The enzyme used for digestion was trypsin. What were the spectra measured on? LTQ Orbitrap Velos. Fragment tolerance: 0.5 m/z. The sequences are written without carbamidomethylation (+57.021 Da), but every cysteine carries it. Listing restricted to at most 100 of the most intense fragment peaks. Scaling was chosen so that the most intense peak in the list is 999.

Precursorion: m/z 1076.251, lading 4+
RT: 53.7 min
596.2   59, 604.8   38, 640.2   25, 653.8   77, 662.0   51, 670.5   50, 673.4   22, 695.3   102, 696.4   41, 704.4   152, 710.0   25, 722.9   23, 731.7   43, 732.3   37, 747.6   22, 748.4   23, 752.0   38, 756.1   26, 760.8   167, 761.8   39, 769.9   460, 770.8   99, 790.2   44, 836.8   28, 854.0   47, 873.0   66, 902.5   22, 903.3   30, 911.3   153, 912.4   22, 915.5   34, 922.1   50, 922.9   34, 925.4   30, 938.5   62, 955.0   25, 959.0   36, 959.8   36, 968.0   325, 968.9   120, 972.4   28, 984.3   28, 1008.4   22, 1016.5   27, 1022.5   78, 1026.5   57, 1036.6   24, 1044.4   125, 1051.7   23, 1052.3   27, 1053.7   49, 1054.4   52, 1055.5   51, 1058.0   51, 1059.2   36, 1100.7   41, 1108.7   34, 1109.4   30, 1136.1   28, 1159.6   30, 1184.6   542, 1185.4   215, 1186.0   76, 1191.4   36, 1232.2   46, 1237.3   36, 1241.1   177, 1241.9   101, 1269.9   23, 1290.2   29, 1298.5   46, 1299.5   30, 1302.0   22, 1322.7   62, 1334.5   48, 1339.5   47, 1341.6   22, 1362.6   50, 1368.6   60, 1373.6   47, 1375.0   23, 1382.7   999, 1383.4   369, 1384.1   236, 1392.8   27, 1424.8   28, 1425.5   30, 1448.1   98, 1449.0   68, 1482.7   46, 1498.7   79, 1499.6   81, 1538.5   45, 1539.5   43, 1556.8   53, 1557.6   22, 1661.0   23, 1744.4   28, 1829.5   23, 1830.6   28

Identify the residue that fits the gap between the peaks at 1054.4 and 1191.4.
The separation is 137.0, consistent with histidine (H) at residue mass 137.1.

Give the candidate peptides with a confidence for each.
KAHCLSEVEHDTMPADLPAIAADFVEDQEVCKNYAEAK - 99%

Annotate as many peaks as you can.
{"y25++": 1382.7, "y21++": 1184.6, "b13++": 769.9, "b17++": 968.0, "y22++": 1241.1, "b13-H2O++": 760.8, "b16++": 911.3, "b12++": 704.4, "y18++": 1044.4, "y6": 695.3, "y26++": 1448.1, "y27++": 1498.7, "b9": 1054.4, "y6 M+1": 696.4, "b10": 1191.4, "b8": 925.4}

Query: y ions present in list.
y6, y18, y21, y22, y25, y26 and y27.